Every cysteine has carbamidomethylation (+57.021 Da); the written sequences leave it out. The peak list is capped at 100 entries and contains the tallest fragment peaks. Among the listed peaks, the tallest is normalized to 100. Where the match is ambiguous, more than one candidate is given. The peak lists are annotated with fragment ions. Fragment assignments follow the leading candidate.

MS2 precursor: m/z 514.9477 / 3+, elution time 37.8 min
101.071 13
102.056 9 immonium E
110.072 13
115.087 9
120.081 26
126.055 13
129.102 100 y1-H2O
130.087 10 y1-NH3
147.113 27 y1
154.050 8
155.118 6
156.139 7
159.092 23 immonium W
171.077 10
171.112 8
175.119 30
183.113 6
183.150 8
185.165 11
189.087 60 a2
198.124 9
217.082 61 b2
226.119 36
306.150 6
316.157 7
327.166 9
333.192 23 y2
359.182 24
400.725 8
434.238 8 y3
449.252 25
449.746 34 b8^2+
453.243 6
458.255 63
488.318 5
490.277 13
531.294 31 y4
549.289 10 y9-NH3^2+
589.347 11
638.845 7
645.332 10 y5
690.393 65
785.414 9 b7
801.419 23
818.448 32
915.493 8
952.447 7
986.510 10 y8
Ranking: {"SEVIKNNLNPTWK": "99%"}
Modifications: none | Molecular formula: C69H111N19O21 | Mass error: +0.7 ppm | Explained intensity: 45% | Backbone bonds with an ion: 8 of 12 | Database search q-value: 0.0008 | Source protein: Copine-1 (CPNE1, Q99829) | Residues: 178-190 | Taxon: Homo sapiens | Neutral mass: 1541.821 Da

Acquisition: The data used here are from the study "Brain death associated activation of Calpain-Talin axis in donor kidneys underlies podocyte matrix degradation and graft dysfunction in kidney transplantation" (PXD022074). The sample was prepared from Homo sapiens. Experimental condition: run type: fraction series; material: kidney cortex biopsy, pooled; fraction: gel slice 12. Digestion of the proteins employed trypsin. The experiment used Q Exactive HF as its mass spectrometer.